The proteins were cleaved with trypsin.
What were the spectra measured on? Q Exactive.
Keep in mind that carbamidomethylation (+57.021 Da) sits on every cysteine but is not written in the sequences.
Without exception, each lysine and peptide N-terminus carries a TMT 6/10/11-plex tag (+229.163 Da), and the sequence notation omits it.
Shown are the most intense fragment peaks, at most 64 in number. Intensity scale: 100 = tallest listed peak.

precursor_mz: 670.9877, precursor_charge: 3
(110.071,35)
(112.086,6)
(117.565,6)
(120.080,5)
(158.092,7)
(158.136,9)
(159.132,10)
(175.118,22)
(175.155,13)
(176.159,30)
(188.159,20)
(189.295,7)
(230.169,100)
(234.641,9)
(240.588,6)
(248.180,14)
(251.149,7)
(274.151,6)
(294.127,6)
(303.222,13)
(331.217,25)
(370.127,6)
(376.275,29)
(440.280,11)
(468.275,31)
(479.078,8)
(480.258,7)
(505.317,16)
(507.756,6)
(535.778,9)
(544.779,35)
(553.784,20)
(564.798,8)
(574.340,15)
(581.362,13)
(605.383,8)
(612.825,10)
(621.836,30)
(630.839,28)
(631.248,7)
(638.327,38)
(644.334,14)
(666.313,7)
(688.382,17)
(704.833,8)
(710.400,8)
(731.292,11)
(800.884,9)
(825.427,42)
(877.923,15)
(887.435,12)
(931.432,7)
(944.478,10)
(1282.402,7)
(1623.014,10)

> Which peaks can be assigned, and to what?
y1 +K: 376.28
y2 +E: 505.32
b1 +T: 331.22
b2 +H: 468.28
b2²⁺: 234.64
b3 +L: 581.36
b4 +E: 710.40
b5 +D: 825.43
y3-H3PO4: 574.34
y4-H3PO4: 688.38
y6-H3PO4²⁺: 480.26
y7-H3PO4²⁺: 544.78
b10-H3PO4²⁺: 704.83
a1: 303.22
a2: 440.28
p-H3PO4³⁺: 638.33
int HL: 251.15
imm. H: 110.07
imm. R-NH3: 112.09
cleaved tag: 230.17

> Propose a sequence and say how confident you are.
THLEDERDNS(+79.97)EK [99%]